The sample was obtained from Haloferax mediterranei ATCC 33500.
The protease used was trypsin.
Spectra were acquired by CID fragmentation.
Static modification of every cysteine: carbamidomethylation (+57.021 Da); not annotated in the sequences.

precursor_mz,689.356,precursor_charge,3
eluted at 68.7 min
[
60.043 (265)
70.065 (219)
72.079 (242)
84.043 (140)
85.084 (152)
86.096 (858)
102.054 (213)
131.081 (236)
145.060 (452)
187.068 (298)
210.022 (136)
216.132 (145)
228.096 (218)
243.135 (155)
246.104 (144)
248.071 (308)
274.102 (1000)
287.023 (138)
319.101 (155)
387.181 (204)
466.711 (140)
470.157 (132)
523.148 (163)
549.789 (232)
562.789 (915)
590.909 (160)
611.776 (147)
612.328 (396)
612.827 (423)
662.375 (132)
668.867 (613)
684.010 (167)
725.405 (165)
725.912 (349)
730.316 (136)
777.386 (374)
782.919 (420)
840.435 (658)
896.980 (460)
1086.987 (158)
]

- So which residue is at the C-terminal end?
  R = arginine.

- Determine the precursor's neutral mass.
  The neutral mass is 2065.046 Da, from (m/z − 1.00728) × 3.

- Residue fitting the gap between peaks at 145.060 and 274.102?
  Here the gap is 129.042, a match for glutamate (E) with its residue mass of 129.043.

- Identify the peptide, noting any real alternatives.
  SGELDDLLVRPNEEVAPGR, 0.99

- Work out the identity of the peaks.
  60.043 a1; 70.065 immonium P; 72.079 immonium V; 84.043 immonium E-H2O; 86.096 immonium L/I; 102.054 immonium E; 145.060 b2; 187.068 GE internal; 243.135 EL internal; 246.104 a3; 274.102 b3; 387.181 b4; 549.789 b10^2; 562.789 y10^2; 612.328 y11^2; 612.827 y11^2 iso1; 668.867 y12^2; 725.405 y13^2; 730.316 b7; 782.919 y14^2; 840.435 y15^2; 896.980 y16^2

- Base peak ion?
  For m/z 274.102, the assignment is b3: the first 3 residues (SGE), charge 1+.